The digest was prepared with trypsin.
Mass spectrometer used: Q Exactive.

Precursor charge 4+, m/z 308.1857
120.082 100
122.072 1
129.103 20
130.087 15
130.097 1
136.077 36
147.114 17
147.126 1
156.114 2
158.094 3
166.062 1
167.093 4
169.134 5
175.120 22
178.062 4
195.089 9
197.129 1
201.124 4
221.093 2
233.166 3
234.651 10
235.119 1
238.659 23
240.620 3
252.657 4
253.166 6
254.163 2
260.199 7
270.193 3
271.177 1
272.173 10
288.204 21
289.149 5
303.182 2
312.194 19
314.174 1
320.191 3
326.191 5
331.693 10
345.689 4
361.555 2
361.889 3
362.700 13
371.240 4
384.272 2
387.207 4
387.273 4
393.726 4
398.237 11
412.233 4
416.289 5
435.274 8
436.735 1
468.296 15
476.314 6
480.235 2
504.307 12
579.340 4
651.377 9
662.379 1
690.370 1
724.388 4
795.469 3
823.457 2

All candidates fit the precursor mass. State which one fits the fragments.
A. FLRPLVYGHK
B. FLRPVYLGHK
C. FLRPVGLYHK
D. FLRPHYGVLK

D, FLRPHYGVLK.

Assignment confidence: confident
Peaks accounted for:
imm(F) 120.082
y1-H2O 129.103
y1-NH3 130.087
imm(Y) 136.077
y1 147.114
a2 233.166
y2 260.199
b5^2+ 326.191
y9^3+ 361.555
y4 416.289
int(LRPH) 504.307
b5 651.377